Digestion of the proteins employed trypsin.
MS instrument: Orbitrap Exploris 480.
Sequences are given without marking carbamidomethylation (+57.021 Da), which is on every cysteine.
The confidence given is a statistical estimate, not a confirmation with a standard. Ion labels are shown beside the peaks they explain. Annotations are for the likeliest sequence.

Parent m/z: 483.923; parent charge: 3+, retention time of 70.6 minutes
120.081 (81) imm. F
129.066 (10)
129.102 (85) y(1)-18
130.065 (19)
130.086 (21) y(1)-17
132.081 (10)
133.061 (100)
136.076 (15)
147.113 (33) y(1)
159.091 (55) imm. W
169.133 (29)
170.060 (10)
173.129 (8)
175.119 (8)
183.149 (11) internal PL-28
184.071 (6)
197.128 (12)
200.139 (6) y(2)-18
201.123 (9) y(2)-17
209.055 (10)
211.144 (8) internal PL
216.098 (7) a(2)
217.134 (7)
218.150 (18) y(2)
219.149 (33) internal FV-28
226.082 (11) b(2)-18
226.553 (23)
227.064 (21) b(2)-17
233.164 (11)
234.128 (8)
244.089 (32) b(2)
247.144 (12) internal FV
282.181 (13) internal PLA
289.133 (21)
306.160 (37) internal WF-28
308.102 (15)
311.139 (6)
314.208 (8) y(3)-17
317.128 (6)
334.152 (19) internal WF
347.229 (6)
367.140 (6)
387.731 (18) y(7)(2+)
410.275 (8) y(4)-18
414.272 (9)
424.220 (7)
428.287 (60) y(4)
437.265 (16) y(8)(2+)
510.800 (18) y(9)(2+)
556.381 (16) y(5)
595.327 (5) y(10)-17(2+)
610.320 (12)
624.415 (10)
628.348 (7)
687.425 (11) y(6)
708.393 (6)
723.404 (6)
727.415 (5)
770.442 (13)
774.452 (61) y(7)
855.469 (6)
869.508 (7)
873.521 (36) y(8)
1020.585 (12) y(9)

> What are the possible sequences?
DQWFVSMKPLAK (high)

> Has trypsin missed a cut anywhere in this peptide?
There are none.

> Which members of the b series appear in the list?
b2.

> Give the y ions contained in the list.
y1, y2, y4, y5, y6, y7, y8 and y9.